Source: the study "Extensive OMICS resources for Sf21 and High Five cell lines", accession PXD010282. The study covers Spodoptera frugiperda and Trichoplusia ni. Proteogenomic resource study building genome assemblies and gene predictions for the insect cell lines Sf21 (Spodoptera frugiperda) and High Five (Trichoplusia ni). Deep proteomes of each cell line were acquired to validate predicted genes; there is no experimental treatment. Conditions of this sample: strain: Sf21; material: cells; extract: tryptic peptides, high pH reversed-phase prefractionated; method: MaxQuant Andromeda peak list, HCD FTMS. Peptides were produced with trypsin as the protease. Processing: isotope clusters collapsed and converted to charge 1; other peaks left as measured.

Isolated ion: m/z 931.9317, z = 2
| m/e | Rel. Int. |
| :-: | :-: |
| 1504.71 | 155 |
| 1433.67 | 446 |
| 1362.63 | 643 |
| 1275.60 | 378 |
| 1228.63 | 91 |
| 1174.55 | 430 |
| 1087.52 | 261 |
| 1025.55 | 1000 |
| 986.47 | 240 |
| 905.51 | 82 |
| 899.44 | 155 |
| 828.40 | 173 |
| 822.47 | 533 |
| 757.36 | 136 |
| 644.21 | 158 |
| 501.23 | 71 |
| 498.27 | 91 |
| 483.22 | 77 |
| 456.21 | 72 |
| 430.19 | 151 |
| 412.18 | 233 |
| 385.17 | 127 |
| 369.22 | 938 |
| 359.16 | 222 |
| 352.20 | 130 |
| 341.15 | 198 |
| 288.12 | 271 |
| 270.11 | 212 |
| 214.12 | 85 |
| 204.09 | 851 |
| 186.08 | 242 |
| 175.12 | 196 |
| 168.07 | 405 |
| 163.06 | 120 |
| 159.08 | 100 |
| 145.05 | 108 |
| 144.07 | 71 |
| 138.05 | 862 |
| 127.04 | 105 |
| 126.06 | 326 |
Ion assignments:
* 159.08 = b(2)
* 175.12 = y(1)
* 214.12 = AAA internal
* 270.11 = b(3)-H2O
* 288.12 = b(3)
* 341.15 = b(4)-H2O
* 352.20 = y(3)-NH3
* 359.16 = b(4)
* 369.22 = y(3)
* 412.18 = b(5)-H2O
* 430.19 = b(5)
* 483.22 = b(6)-H2O
* 498.27 = y(4)
* 501.23 = b(6)
* 757.36 = y(6)
* 828.40 = y(7)
* 899.44 = y(8)
* 986.47 = y(9)
* 1087.52 = y(10)
* 1174.55 = y(11)
* 1275.60 = y(12)
* 1362.63 = y(13)
* 1433.67 = y(14)
* 1504.71 = y(15)
Proposed peptide: ASEAAASTSTSAAC(cam)VEPPR
Probability correct: 0.99
Next best: n/a
Formula: C74H123N23O31S; Matched intensity: 54%; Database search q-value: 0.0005; Residues the ladder does not order: A1-S2, C14-V15